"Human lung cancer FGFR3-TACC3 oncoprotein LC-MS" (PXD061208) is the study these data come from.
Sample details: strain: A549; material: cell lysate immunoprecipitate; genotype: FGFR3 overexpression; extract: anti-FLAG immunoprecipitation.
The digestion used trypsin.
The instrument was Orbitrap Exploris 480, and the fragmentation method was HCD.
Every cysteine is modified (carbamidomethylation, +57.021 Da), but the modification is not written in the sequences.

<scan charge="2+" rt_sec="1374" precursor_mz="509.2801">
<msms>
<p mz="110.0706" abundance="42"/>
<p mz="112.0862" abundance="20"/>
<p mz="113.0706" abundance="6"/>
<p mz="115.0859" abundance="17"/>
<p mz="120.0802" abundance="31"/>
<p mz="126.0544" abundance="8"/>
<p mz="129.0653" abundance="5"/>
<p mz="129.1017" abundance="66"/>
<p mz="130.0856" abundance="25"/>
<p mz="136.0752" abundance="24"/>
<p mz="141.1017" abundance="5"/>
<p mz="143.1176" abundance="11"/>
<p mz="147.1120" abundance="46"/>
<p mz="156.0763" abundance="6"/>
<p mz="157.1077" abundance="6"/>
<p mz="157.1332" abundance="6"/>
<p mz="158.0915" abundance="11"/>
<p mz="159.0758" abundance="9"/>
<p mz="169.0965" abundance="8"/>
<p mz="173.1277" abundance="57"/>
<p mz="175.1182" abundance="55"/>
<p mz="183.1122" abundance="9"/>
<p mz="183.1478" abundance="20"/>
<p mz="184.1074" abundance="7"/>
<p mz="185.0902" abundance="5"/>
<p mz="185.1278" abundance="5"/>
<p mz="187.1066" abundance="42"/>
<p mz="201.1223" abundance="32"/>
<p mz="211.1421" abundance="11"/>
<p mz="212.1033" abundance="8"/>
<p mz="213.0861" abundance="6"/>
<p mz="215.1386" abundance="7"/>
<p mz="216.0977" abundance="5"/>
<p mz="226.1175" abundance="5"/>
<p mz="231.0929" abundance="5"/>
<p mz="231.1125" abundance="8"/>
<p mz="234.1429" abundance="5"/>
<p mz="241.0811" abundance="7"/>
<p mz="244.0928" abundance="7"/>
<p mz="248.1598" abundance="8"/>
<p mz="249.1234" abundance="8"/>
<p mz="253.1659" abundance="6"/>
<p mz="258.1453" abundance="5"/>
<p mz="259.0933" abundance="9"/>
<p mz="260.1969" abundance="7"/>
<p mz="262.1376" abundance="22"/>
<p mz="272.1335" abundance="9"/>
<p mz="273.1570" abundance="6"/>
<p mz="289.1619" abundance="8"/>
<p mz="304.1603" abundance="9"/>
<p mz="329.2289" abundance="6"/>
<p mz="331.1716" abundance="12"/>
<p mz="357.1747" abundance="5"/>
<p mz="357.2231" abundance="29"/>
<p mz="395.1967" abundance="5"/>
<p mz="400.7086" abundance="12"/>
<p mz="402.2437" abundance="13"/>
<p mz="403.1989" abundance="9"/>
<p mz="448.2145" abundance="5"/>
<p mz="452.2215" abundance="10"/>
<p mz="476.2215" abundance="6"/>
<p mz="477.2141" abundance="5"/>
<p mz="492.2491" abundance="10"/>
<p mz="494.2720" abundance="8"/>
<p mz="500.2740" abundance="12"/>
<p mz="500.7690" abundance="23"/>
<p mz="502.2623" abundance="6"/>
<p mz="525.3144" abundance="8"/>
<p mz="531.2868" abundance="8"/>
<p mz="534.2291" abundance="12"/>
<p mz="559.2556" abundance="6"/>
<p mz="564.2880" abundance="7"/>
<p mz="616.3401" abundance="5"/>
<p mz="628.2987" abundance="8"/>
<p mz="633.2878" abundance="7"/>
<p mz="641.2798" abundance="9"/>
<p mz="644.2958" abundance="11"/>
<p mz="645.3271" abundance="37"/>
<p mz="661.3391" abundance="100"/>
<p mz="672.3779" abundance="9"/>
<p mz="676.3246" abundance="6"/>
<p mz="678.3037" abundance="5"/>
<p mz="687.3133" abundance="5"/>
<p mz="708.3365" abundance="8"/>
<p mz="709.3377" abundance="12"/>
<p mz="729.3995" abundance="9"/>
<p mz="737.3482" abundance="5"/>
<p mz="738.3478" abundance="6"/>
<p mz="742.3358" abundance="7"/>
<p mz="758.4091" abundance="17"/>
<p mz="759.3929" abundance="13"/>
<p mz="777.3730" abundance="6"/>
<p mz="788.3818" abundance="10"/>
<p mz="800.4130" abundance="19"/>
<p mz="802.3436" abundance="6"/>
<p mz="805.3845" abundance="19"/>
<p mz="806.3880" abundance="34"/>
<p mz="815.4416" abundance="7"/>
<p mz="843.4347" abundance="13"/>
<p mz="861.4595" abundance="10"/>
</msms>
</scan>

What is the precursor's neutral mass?
From (m/z − 1.00728) × 2 we get 1016.546 Da.

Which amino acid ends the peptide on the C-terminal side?
Arginine, i.e. R.

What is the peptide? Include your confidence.
SLRPAFGNR (0.99)

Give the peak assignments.
ion	m/z
immonium R-NH3	112.0862
immonium F	120.0802
y1-H2O	157.1077
y1-NH3	158.0915
a2	173.1277
y1	175.1182
b2-H2O	183.1122
b2	201.1223
y2-NH3	272.1335
y2	289.1619
a3	329.2289
y6^2	331.1716
b3	357.2231
y7-NH3^2	400.7086
y4-NH3	476.2215
precursor-H2O^2	500.2740
precursor-NH3^2	500.7690
b5	525.3144
y5	564.2880
y6	661.3391
b6	672.3779
b7	729.3995
y7-NH3	800.4130
b8	843.4347

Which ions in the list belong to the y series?
y1, y2, y5 and y6.

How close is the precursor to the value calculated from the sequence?
By calculation the m/z is 509.2831, which means an error of -5.8 ppm.

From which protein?
Carbohydrate sulfotransferase 13 (CHST13, Q8NET6), residues 29 to 37.